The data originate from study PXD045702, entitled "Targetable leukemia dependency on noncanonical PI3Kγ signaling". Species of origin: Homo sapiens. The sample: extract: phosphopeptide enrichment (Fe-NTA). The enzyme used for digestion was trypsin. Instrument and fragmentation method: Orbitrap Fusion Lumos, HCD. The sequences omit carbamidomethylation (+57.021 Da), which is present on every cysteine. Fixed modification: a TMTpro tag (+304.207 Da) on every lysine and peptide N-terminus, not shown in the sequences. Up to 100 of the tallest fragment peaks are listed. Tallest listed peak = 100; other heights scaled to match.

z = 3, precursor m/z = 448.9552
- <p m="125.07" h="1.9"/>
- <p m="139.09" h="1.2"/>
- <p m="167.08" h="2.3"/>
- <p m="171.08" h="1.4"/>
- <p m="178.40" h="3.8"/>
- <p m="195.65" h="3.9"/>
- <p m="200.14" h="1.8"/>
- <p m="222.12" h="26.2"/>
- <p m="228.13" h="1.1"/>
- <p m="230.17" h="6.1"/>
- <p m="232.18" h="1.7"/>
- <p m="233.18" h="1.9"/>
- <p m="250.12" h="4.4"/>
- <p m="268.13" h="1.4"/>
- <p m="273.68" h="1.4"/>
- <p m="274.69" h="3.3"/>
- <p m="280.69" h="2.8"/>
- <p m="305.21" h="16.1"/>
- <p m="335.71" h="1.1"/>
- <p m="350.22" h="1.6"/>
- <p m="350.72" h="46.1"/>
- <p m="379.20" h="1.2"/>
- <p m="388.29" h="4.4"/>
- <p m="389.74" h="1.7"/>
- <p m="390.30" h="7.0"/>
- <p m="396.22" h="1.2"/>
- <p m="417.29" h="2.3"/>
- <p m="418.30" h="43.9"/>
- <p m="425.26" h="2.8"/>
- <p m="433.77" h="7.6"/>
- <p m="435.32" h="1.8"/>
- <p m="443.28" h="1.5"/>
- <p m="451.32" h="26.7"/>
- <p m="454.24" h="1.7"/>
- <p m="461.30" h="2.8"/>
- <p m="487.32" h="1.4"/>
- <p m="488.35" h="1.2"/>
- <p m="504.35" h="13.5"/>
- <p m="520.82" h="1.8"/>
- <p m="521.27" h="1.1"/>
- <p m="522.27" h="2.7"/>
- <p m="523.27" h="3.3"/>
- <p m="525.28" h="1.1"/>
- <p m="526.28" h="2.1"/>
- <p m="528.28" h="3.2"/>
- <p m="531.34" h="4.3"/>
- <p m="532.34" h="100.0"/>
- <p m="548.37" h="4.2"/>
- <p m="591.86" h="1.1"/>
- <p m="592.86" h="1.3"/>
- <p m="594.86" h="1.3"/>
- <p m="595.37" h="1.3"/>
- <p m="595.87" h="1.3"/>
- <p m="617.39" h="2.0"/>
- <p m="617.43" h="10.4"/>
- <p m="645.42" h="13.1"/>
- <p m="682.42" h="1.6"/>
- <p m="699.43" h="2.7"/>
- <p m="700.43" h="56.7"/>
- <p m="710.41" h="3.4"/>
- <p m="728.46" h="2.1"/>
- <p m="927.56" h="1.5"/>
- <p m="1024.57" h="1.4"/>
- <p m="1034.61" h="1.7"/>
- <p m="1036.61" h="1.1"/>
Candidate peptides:
1) LGT[Dehydrated]AAPPK	uncertain
2) PLQGPPK	outside chance
Explained peaks under the best match: y1 +K at 451.32; y2 +P at 548.37; y2++ at 274.69; y3 +P at 645.42; y7 at 927.56; b1 +L at 418.30; b5 at 700.43; y4-NH3 at 699.43; y4-NH3++ at 350.22; b5-H2O at 682.42; a1 at 390.30; precursor-NH3+++ at 443.28; tag ion at 305.21